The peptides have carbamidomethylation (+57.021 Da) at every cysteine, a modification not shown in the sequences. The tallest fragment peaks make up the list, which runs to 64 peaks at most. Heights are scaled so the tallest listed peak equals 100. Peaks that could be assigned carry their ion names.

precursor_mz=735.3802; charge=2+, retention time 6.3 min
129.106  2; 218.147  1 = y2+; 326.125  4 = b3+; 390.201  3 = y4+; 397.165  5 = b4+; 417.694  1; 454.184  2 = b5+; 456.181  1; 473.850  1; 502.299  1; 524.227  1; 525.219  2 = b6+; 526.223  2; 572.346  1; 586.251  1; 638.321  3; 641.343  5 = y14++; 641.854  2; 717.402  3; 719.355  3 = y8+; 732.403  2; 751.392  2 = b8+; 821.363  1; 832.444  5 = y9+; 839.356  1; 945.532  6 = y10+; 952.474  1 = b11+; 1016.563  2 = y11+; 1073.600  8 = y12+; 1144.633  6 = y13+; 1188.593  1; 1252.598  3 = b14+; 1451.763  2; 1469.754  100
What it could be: {"MGHAGAIISGGKGDAK": 0.99}
Calculated mass: 1468.7456 Da
Precursor mass error: +0.1 ppm
Explained intensity: 31%
Bonds covered: 10 of 15
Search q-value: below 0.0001
Stretches of unproven order: M1-G2, S9-G11, G13-D14, A15-K16

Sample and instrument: Sample conditions: organism: Schwanniomyces etchellsii; strain: CECT 11406; material: yeast cells. The proteins were cleaved with trypsin. Acquisition was done on TripleTOF 6600+.